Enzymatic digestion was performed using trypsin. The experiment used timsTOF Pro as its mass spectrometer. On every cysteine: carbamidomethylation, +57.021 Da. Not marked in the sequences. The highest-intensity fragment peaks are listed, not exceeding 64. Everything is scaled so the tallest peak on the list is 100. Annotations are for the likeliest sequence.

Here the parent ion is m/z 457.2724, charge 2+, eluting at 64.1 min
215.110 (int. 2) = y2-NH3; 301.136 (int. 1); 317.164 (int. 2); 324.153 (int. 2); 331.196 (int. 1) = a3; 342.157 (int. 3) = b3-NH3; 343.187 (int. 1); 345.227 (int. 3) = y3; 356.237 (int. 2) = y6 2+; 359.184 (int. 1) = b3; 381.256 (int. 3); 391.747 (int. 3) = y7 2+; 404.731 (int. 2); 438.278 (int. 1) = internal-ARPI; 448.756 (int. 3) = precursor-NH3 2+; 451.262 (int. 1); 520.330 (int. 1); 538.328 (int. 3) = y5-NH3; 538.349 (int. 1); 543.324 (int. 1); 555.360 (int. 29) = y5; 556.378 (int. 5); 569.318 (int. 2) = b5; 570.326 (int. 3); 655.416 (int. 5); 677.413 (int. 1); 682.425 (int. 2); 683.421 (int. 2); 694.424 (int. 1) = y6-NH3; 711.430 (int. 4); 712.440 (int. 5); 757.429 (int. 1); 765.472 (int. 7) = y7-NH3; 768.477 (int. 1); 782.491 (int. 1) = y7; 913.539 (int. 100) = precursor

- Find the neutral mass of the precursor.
  That works out to 912.530 Da: (m/z − 1.00728) × 2.

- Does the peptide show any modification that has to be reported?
  No reportable modification.

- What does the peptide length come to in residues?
  8 amino acid residues.

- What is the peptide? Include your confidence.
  {"MARPILGR": "98%"}